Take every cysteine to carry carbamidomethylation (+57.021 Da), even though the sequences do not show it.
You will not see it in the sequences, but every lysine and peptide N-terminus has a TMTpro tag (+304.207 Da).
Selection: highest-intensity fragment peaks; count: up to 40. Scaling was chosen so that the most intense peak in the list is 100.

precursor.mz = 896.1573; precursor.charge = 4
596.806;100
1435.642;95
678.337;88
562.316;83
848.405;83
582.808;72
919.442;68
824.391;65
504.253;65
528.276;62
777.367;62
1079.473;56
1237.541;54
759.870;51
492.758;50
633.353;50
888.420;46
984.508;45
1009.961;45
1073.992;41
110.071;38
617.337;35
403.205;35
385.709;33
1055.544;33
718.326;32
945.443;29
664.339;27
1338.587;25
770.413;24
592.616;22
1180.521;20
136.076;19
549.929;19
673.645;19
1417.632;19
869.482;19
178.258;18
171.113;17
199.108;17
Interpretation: AADAHVDAHYYEQNEQPTGTCAACITGGNR (confidence 0.99)
Modifications: only the fixed ones
Theoretical neutral mass: 3580.6020 Da
Residues the ladder does not order: A1-D3, G27-R30
Matched peaks:
- 110.07: Imm-H
- 136.08: Imm-Y
- 171.11: internal PT-CO
- 199.11: internal PT
- 385.71: b5++
- 403.21: y4
- 492.76: b7++
- 504.25: y5
- 528.28: b8++
- 549.93: b12+++
- 562.32: b3
- 592.62: b13+++
- 596.81: b9++
- 617.34: y6
- 633.35: b4
- 673.65: b15+++
- 678.34: b10++
- 718.33: y14++
- 759.87: b11++
- 770.41: b5
- 777.37: y7
- 824.39: b12++
- 848.41: y8
- 869.48: b6
- 888.42: b13++
- 919.44: y9
- 945.44: b14++
- 984.51: b7
- 1009.96: b15++
- 1055.54: b8
- 1073.99: b16++
- 1079.47: y10
- 1180.52: y11
- 1237.54: y12
- 1338.59: y13
- 1417.63: y14-H2O
- 1435.64: y14

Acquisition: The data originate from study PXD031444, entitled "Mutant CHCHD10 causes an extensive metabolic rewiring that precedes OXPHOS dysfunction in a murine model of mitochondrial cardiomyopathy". The biological material was derived from Mus musculus. Conditions of this sample: material: heart. For digestion, trypsin was used. Spectra were recorded on Orbitrap Fusion Lumos using HCD fragmentation.